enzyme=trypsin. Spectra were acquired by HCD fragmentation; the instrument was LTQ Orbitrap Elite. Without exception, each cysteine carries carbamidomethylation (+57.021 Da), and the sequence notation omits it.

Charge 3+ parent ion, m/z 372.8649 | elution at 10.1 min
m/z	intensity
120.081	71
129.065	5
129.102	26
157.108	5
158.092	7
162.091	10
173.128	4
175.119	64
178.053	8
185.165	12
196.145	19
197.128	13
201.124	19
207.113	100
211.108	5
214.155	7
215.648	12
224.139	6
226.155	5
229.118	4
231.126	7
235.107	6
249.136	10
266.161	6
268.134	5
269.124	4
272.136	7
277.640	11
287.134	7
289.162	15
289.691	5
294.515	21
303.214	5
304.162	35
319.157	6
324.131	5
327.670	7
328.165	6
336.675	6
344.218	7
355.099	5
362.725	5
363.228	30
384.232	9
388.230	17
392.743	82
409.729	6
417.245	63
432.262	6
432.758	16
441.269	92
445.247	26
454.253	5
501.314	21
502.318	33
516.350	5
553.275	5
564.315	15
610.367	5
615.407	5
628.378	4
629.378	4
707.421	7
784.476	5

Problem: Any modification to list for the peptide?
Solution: No reportable modification.

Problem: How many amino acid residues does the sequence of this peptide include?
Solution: The peptide has 9 residues.

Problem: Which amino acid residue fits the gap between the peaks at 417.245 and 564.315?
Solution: Gap: 147.070 | Match: phenylalanine (F) | Residue mass: 147.068

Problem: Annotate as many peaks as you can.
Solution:
ion	m/z
y1	175.119
y2	304.162
y3	417.245
y4	564.315
b2	266.161
b5	553.275
y1-H2O	157.108
y1-NH3	158.092
y2-NH3	287.134
b2-NH3	249.136
b5-H2O^2	268.134
int. HAD	324.131
imm F	120.081

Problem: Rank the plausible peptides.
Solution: KHADTFLER
Assignment confidence: firm, 99%

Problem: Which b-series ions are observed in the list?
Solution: b2 and b5.

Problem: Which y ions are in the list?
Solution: y1, y2, y3 and y4.